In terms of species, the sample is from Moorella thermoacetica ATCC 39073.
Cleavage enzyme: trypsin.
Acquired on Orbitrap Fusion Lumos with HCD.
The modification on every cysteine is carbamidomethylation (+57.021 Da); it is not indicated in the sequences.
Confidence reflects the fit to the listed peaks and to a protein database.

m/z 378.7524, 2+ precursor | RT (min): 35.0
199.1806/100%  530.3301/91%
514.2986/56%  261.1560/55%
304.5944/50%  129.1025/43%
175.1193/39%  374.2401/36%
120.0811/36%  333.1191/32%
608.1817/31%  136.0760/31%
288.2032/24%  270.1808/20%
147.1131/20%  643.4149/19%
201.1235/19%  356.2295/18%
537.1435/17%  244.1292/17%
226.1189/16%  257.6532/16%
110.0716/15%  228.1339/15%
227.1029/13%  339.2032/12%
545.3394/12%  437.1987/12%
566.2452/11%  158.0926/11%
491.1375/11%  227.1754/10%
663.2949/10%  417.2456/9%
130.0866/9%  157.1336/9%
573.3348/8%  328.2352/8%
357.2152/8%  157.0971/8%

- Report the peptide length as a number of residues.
  It has 7 residues.

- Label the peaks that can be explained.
  129.1025 y1-18, 130.0866 y1-17, 147.1131 y1, 199.1806 a2, 227.1754 b2, 244.1292 y2-17, 261.1560 y2, 270.1808 int(IGV), 356.2295 y3-18, 357.2152 y3-17, 374.2401 y3, 530.3301 y5, 643.4149 y6

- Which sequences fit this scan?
  LIGVLNK (0.99)